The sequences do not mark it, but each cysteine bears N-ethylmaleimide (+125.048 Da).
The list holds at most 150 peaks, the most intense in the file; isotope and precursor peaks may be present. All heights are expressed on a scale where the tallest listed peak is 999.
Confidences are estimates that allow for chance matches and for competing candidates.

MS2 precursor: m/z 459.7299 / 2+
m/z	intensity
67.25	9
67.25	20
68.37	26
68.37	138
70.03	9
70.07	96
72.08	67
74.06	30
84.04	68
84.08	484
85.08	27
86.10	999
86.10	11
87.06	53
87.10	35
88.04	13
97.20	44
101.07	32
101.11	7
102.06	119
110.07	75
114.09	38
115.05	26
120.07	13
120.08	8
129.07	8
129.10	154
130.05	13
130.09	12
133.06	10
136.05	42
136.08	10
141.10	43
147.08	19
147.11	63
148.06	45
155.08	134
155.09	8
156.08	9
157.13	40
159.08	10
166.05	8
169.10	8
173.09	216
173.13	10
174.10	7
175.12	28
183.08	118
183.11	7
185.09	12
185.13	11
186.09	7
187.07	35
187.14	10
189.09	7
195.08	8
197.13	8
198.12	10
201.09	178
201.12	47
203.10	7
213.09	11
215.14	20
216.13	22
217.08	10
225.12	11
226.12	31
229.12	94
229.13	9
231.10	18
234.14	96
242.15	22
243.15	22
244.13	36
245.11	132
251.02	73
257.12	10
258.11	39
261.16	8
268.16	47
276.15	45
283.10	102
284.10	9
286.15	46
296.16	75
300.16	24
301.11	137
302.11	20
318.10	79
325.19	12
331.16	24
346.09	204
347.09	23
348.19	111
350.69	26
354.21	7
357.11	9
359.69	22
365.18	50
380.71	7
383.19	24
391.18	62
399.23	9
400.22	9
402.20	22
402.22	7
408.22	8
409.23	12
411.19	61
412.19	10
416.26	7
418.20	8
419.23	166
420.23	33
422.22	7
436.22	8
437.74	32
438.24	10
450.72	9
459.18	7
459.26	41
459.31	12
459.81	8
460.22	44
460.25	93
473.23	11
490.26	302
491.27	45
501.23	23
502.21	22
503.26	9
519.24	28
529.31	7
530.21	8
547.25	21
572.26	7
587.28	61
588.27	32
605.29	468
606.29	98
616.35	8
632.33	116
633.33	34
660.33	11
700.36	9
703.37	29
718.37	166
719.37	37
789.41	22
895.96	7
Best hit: EALDAANSK
Est. probability: 0.99
Lower-ranked matches: -
PTMs: none
Mass error: -0.2 ppm
Share of listed intensity explained: 61%
Cleavages seen: 8 of 8
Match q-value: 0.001
Source protein: Myosin-4 (unc-54, P02566)
Location: 1411-1419
Organism: Caenorhabditis elegans
Precursor neutral mass: 917.445 Da
Termini: one end was not made by the enzyme
Ions assigned: 84.04 imm(E-H2O), 84.08 imm(K-NH3), 85.08 imm(K-NH3) isotope, 86.10 imm(L/I), 87.06 imm(N), 87.10 imm(L/I) isotope, 88.04 imm(D), 101.11 imm(K), 102.06 a1, 129.10 y1-H2O, 130.09 y1-NH3, 147.11 y1, 157.13 internal AL-CO, 159.08 internal DA-CO, 173.09 a2, 174.10 a2 isotope, 183.08 b2-H2O, 185.13 internal AL, 186.09 internal AN, 187.07 internal DA, 201.09 b2, 201.12 internal LD-CO, 216.13 y2-H2O, 229.12 internal LD, 234.14 y2, 257.12 internal AAN, 258.11 internal DAA, 296.16 b3-H2O, 300.16 internal ALD, 331.16 y3-NH3, 348.19 y3, 350.69 y7-H2O++, 359.69 y7++, 402.20 y4-NH3, 411.19 b4-H2O, 412.19 b4-H2O isotope, 419.23 y4, 420.23 y4 isotope, 450.72 p-H2O++, 473.23 y5-NH3, 490.26 y5, 491.27 y5 isotope, 587.28 y6-H2O, 588.27 y6-NH3, 605.29 y6, 606.29 y6 isotope, 700.36 y7-H2O, 718.37 y7, 719.37 y7 isotope, 789.41 y8

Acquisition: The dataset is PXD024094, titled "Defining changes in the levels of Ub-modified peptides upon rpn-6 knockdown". Biological source: Caenorhabditis elegans. Proteins were cut into peptides with trypsin. Data were collected with HCD fragmentation on Q Exactive HF.